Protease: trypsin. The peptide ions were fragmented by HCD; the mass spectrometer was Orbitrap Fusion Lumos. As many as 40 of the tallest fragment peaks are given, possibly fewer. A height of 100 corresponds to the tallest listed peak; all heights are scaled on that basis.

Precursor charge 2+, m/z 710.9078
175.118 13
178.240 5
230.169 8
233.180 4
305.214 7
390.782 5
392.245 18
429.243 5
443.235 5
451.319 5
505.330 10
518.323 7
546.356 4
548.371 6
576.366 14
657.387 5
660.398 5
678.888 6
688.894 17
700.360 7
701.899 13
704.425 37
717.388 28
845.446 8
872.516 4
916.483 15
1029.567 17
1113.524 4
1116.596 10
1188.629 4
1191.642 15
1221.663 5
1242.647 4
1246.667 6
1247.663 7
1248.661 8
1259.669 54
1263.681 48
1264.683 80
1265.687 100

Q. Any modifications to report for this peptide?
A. Yes, the peptide bears a TMTpro tag on the N-terminus.

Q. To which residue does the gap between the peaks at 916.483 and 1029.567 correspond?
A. It works out to 113.084, which fits leucine or isoleucine (L/I) (residue mass 113.084).

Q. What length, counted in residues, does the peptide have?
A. It contains 11 residues.

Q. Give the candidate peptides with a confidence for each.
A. [+304.2071]-SLAQPATTTAR [secure]

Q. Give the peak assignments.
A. [(175.12, "y1"), (305.21, "tag ion"), (392.25, "b1"), (505.33, "b2"), (548.37, "a3"), (576.37, "b3"), (700.36, "y7-NH3"), (701.90, "prec-H2O^2"), (704.43, "b4"), (717.39, "y7"), (845.45, "y8"), (872.52, "b6"), (916.48, "y9"), (1029.57, "y10")]